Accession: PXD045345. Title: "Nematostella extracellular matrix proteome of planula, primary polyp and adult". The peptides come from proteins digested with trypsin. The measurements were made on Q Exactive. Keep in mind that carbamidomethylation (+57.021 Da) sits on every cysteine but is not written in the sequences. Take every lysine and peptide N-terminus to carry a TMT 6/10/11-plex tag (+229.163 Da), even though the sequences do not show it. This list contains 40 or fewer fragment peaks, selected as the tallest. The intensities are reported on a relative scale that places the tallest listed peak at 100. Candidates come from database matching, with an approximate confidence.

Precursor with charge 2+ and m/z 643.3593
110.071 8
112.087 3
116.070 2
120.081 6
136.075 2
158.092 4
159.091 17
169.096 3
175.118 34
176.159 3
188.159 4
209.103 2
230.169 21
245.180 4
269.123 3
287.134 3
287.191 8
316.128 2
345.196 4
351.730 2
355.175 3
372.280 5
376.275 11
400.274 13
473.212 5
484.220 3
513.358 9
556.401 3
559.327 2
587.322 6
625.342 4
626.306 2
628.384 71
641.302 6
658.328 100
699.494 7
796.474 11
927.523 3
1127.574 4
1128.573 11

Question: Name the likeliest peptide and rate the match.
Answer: {"GLLDPAWER": 0.99}

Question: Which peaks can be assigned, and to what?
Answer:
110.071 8 unknown
112.087 3 immonium R-NH3
116.070 2 unknown
120.081 6 unknown
136.075 2 unknown
158.092 4 y1-NH3
159.091 17 immonium W
169.096 3 internal PA
175.118 34 y1
176.159 3 unknown
188.159 4 unknown
209.103 2 unknown
230.169 21 intact tag
245.180 4 unknown
269.123 3 unknown
287.134 3 y2-NH3
287.191 8 b1
316.128 2 internal WE
345.196 4 unknown
351.730 2 unknown
355.175 3 internal PAW
372.280 5 a2
376.275 11 unknown
400.274 13 b2
473.212 5 y3-NH3
484.220 3 internal PAWE
513.358 9 b3
556.401 3 unknown
559.327 2 unknown
587.322 6 unknown
625.342 4 unknown
626.306 2 unknown
628.384 71 b4
641.302 6 y5-NH3
658.328 100 y5
699.494 7 unknown
796.474 11 b6
927.523 3 unknown
1127.574 4 unknown
1128.573 11 unknown

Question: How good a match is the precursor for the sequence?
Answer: The theoretical value, m/z 643.3587, yields a relative error of +0.9 ppm.

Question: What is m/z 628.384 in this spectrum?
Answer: Peak at m/z 628.384, assigned b4: the first 4 residues (GLLD), charge 1+.

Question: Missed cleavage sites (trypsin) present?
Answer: No.